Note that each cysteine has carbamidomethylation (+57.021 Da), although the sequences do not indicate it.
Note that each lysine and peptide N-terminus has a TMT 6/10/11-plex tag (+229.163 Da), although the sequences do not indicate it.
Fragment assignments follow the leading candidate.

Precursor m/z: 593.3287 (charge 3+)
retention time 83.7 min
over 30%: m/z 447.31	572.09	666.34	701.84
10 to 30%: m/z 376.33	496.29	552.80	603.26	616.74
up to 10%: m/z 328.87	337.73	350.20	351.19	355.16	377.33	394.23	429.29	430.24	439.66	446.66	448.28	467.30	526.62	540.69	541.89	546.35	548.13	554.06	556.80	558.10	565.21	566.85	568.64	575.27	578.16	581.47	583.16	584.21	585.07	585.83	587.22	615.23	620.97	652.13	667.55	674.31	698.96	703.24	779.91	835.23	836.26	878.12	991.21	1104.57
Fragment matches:
376.33,y1 +K
447.31,y2 +A
546.35,y3 +V
674.31,y4 +Q
496.29,b6++
1104.57,b7 +L
552.80,b7++
616.74,b8++ +Q
666.34,b9++ +V
701.84,b10++ +A
430.24,y2-NH3
377.33,y1 13C
448.28,y2 13C
Rank 1: CECQALLQVAK, probability 99%
Formula: C70[13C]8H134N18[15N]2O22S2; Calculated mass: 1776.9632 Da; Bond coverage: 5 of 10

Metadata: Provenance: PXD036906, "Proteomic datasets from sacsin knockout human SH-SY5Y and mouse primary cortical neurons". Taxon: Mus musculus. Protease used: trypsin. Fragmentation by CID. MS2 resolution: low (0.5 m/z tolerance).